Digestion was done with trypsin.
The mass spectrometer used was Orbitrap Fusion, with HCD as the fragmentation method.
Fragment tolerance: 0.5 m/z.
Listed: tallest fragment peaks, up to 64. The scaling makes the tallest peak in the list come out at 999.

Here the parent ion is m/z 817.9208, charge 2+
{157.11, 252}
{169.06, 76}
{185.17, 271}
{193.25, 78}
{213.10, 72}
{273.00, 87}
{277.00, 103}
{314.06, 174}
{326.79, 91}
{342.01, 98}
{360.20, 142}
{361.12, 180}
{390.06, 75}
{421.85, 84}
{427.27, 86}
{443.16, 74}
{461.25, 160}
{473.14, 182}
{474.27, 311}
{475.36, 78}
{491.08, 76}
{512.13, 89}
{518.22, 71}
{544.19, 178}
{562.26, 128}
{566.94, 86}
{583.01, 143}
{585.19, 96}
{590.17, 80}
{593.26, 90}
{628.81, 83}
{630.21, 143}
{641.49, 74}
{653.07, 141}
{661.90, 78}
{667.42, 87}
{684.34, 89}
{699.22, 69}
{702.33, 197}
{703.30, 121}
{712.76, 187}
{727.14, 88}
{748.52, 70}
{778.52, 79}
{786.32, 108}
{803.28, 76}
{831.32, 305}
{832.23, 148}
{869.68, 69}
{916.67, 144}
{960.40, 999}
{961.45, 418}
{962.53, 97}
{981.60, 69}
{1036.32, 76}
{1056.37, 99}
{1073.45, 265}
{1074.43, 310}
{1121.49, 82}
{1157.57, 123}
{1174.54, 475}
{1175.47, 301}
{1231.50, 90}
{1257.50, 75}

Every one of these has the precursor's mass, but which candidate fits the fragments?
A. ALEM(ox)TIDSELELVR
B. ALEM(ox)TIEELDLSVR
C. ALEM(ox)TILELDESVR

It's B: ALEM(ox)TIEELDLSVR. How many b and y ions does each candidate match? 7 for A, 11 for B and 8 for C.

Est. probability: 0.99
Fragment matches: [(157.11, "a2 or y1-H2O"), (185.17, "b2"), (314.06, "b3"), (361.12, "y3"), (443.16, "b4-H2O"), (461.25, "b4"), (474.27, "y4"), (475.36, "y4 isotope"), (544.19, "b5-H2O"), (562.26, "b5"), (684.34, "y6-H2O"), (702.33, "y6"), (786.32, "b7-H2O"), (831.32, "y7"), (832.23, "y7 isotope"), (960.40, "y8"), (961.45, "y8 isotope"), (1073.45, "y9"), (1157.57, "y10-NH3"), (1174.54, "y10"), (1175.47, "y10 isotope"), (1257.50, "b11-NH3")]